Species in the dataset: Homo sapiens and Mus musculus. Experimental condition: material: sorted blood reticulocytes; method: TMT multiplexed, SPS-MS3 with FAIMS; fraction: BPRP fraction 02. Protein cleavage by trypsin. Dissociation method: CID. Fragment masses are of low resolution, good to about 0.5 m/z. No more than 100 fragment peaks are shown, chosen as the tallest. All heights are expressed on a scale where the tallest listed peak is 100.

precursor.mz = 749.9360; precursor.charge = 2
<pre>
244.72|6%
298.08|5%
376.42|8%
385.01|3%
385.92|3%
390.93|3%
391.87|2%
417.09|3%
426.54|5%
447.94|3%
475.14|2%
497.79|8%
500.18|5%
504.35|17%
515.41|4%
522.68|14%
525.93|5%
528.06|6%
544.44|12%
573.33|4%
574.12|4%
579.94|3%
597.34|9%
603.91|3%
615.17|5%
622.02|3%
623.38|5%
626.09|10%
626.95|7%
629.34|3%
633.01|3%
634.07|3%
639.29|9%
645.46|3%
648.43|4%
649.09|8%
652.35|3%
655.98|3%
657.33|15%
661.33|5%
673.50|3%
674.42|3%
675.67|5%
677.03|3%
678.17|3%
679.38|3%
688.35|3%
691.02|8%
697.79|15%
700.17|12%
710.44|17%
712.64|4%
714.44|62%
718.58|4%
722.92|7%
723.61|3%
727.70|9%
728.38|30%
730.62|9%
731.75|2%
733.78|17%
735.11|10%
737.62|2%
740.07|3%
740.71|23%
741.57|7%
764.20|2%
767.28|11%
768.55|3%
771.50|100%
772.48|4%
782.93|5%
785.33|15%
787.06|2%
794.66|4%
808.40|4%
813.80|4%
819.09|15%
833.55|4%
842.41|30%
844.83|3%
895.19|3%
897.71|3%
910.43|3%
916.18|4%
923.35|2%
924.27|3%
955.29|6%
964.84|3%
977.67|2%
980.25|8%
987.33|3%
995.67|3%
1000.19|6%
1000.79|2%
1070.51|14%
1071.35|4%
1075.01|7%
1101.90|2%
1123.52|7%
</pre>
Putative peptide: LSDIDLAGPLQK(+229.16) (confidence 99%)
Modified residues: a TMT 6/10/11-plex tag on K12; Explained intensity: 44%; Source protein: Condensin complex subunit 1 (Ncapd2, Q8K2Z4); Protein positions: 441-452
Labelled peaks: 771.50 [y5]; 714.44 [y4]; 728.38 [b7]; 842.41 [y6]; 504.35 [y2]; 710.44 [b7-18]; 785.33 [b8]; 657.33 [b6]; 1070.51 [y8]; 544.44 [b5]; 639.29 [b6-18]; 1123.52 [b11]; 298.08 [b3-18]; 772.48 [y5 isotope]; 1071.35 [y8 isotope]